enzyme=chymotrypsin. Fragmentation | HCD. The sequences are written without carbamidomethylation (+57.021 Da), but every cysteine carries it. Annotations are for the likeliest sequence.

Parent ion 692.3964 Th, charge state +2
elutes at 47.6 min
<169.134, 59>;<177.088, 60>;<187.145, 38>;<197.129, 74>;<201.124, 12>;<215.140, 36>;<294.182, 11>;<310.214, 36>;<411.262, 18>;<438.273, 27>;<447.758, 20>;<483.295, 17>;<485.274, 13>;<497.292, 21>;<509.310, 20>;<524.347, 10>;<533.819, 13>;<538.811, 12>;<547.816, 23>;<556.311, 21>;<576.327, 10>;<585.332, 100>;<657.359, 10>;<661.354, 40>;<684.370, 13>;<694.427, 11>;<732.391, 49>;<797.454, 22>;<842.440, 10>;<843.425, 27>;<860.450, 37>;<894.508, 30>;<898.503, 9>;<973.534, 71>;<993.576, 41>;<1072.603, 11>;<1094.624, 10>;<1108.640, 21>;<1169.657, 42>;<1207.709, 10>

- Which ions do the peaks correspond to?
  - 177.088: y2 +TG
- 661.354: y7
- 732.391: y8 +A
- 860.450: y9 +Q
- 973.534: y10 +L
- 1072.603: y11 +V
- 1169.657: y12 +P
- 585.332: y12^2
- 215.140: b2 +IT
- 411.262: b4 +PV
- 524.347: b5 +L
- 1108.640: b11
- 1207.709: b12 +V
- 842.440: y9-H2O
- 843.425: y9-NH3
- 576.327: y12-H2O^2
- 197.129: b2-H2O
- 294.182: b3-H2O
- 187.145: a2
- 201.124: int. VT
- 310.214: int. PVL
- 438.273: int. PVLQ
- 509.310: int. PVLQA

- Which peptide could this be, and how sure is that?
  ITPVLQAGKAEVTG
Probability correct: 99%
Runners-up: none close

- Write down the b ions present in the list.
  b2, b4, b5, b11 and b12.